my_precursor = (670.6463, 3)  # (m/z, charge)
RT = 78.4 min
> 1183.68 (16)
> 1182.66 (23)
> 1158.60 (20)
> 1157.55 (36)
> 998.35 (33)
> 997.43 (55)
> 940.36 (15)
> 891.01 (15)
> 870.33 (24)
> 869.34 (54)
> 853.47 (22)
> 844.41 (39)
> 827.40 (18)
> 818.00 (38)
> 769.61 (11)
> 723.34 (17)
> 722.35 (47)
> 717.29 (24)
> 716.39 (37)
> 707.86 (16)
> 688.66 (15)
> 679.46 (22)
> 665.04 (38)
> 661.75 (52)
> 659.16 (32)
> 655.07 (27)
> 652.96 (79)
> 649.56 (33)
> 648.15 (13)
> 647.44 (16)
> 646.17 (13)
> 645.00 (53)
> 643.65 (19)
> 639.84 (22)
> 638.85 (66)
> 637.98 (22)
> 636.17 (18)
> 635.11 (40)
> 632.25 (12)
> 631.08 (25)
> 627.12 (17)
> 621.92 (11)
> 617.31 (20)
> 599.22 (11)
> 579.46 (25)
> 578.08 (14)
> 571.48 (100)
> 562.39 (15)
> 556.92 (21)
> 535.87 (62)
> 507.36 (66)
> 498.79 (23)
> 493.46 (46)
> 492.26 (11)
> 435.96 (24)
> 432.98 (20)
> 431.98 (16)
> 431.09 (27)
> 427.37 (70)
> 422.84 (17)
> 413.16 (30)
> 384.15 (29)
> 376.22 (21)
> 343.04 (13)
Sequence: [TMT6plex]-VTAASGHC[Carbamidomethyl]GAFSGSDSNR (0.99)
Mods: a TMT 6/10/11-plex tag on the N-terminus and carbamidomethylation on C8 | Monoisotopic mass: 2008.9224 Da | Precursor mass error: -2.6 ppm | Intensity explained: 53% | Bonds covered: 9 of 17 | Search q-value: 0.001
Labelled peaks:
* 376.22 = y(3)
* 578.08 = y(5)
* 635.11 = y(6)
* 722.35 = y(7)
* 869.34 = y(8)
* 940.36 = y(9)
* 997.43 = y(10)
* 1157.55 = y(11)
* 579.46 = y(11)(2+)
* 648.15 = y(12)(2+)
* 716.39 = b(6)
* 853.47 = b(7)
* 427.37 = b(7)(2+)
* 507.36 = b(8)(2+)
* 535.87 = b(9)(2+)
* 571.48 = b(10)(2+)
* 645.00 = b(11)(2+)
* 688.66 = b(12)(2+)
* 818.00 = b(15)(2+)
* 617.31 = y(6)-H2O
* 562.39 = b(10)-H2O(2+)
* 679.46 = b(12)-H2O(2+)
* 707.86 = b(13)-H2O(2+)
* 665.04 = prec-H2O(3+)
* 636.17 = y(6)+i
* 723.34 = y(7)+i
* 870.33 = y(8)+i
* 998.35 = y(10)+i
* 1158.60 = y(11)+i

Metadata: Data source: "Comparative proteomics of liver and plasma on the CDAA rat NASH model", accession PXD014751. The sample was taken from Rattus norvegicus. Conditions of this sample: strain: Han Wistar (RjHan:WI); time: 12 weeks on diet; diet: CDAA and CSAA animals mixed in one TMT plex. The proteins had been digested by trypsin. Recorded with CID fragmentation (instrument: Orbitrap Fusion Lumos). Fragments were measured at unit resolution, so match them within 0.5 m/z.